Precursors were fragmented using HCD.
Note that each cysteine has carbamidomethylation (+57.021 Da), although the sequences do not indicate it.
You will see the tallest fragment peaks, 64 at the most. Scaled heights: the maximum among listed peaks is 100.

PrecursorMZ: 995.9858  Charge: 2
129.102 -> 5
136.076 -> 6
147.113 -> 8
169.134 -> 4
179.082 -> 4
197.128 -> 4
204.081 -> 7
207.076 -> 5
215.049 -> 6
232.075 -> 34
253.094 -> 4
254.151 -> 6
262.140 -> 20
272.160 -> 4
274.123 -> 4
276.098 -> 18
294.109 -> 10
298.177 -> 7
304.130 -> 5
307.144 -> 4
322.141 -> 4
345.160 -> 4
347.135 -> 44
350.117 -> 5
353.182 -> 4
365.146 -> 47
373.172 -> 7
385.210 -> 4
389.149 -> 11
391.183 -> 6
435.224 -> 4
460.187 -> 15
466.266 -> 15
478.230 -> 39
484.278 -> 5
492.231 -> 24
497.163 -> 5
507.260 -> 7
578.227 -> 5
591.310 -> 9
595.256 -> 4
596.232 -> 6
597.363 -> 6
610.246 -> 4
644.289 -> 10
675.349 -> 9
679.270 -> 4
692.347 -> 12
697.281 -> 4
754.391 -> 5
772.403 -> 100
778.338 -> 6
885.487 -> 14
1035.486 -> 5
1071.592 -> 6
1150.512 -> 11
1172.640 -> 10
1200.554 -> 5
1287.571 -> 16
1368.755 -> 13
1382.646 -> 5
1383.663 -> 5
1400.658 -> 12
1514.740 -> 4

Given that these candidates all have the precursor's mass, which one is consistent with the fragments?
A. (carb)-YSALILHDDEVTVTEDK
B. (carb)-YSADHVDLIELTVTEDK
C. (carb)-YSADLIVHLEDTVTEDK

The answer is (carb)-YSALILHDDEVTVTEDK, option A. Series b and y, matched ions: 16 for A, 10 for B and 10 for C.

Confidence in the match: 99%
Assignments:
129.10 → y1-H2O
136.08 → immonium Y
147.11 → y1
179.08 → a1
207.08 → b1
253.09 → HD internal
254.15 → SAL-H2O internal
262.14 → y2
272.16 → SAL internal
276.10 → b2-H2O
294.11 → b2
347.14 → b3-H2O
365.15 → b3
373.17 → y3-H2O
391.18 → y3
478.23 → b4
492.23 → y4
497.16 → HDDE internal
591.31 → b5
644.29 → y11^2
692.35 → y6
1035.49 → y9
1150.51 → y10
1200.55 → b10
1287.57 → y11
1400.66 → b12